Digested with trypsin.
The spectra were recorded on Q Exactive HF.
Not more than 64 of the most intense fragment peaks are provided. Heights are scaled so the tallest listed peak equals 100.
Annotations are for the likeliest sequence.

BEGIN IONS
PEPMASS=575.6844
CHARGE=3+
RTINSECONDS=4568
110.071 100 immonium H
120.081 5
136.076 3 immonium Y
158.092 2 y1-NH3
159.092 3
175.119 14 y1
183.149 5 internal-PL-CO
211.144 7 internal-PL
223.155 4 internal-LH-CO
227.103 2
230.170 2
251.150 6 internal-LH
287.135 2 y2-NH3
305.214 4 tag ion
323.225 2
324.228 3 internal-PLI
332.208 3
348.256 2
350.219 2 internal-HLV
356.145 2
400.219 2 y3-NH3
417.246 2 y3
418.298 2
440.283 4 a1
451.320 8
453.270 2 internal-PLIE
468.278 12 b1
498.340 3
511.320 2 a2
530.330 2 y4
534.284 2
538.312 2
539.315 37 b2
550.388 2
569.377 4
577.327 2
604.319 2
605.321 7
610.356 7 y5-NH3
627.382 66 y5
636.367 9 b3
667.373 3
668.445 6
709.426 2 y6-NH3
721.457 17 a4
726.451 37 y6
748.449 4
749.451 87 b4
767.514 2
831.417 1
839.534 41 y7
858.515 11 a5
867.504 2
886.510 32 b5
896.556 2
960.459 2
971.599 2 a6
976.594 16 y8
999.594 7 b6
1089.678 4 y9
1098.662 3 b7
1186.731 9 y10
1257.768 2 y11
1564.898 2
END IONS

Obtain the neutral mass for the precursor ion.
Neutral mass = 3 × (m/z − 1.00728) = 1724.031 Da.

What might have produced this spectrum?
(+304.21)-YAPLHLVPLIER
How sure: confident, 99%
Likely co-fragmented peptide: (+304.21)-DGGAPEEVVAPLLR, charge 3, m/z 576.33; its peaks: y4 498.340, b3 534.284, y5 569.377, b4 605.321, y6 668.445, y7 767.514, b6 831.417, y8 896.556, b7 960.459